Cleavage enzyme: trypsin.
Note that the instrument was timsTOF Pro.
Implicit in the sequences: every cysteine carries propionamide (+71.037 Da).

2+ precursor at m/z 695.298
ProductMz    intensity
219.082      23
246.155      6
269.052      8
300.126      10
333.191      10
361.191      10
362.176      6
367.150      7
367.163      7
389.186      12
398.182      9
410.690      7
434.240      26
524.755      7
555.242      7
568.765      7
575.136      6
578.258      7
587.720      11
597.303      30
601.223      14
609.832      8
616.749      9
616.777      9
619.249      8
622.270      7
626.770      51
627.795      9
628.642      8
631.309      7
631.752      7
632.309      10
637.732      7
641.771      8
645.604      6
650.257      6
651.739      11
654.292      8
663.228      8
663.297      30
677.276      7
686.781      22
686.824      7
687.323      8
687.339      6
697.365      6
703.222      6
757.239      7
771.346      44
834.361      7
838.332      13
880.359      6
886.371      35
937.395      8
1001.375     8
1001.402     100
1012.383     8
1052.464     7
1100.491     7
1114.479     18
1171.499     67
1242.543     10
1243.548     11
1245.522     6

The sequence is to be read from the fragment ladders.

Neutral precursor mass: 1388.581 Da, from m/z 695.298 at charge 2+.

y series from the C-terminal end, starting value H2O + H+ (19.018):
y2 246.155: +227.137 = a gap that may be A + R, or L/I + N, or Q + V (this step gives no order)
y3 333.191: +87.036 = S
y4 434.240: +101.049 = T
y5 597.303: +163.063 = Y
y6 771.346: +174.043 = C(+71.04)
y7 886.371: +115.025 = D
y8 1001.402: +115.031 = D
y9 1114.479: +113.077 = L/I
y10 1171.499: +57.020 = G
y11 1242.543: +71.044 = A
Delta (MH+ - last y): 147.05 = M(+15.99)

b-ion ladder, read starting at the N-terminus, from a single proton (1.007):
b2 219.082: +218.075 = a gap that may be A + M(+15.99), or M + S (this step gives no order)
b4 389.186: +170.104 = a gap that may be A + V, or G + L/I (this step gives no order)
b6 619.249: +230.063 = a mass that would fit D + D

What the steps support is M(ox)AGLDDCYTS[gap 227.137]; they leave the rest open. Each L may be isoleucine.

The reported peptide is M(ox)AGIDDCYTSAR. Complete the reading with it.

- AR: calculated 227.138, observed 227.137
Its calculated mass is 1388.570 Da, and the precursor gives 1388.581.

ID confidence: firm, 99%
Explained peaks:
1001.402  y8
1171.499  y10
771.346  y6
886.371  y7
663.297  prec-CH4SO 2+
597.303  y5
434.240  y4
219.082  b2
686.781  prec-NH3 2+
1114.479  y9
601.223  b6-H2O
389.186  b4
1243.548  y11 13C
333.191  y3
361.191  a4
1242.543  y11
619.249  b6
555.242  b6-CH4SO
246.155  y2